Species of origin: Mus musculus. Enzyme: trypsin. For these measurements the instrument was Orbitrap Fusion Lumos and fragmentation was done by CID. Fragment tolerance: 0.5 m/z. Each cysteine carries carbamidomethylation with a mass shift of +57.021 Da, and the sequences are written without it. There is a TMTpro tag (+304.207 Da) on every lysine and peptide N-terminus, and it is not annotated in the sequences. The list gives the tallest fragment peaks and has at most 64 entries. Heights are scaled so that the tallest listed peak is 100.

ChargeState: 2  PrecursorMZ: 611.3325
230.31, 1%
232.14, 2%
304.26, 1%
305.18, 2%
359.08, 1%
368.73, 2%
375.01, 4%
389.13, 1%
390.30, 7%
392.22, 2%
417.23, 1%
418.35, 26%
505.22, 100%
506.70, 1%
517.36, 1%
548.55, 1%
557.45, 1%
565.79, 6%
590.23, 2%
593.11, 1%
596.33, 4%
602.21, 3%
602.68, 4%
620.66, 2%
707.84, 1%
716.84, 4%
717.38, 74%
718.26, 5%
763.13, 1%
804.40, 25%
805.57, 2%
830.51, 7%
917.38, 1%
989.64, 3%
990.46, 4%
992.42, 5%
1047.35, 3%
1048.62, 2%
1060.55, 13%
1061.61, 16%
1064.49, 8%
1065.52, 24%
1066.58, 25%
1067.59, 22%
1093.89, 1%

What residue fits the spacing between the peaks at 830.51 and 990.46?
The residue matching the gap of 159.95 is cysteine (C) with carbamidomethylation, residue mass 160.03.

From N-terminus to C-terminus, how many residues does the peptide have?
8 residues.

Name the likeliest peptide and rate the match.
ISPDLCGR
Match probability: 99%
Could also be: none found

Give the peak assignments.
- y3-NH3, 375.01
- a1, 390.30
- b1, 418.35
- y4 or b2, 505.22
- y6 or b4, 717.38
- y7, 804.40
- y7 M+1, 805.57
- b5, 830.51
- b6, 990.46
- b7, 1047.35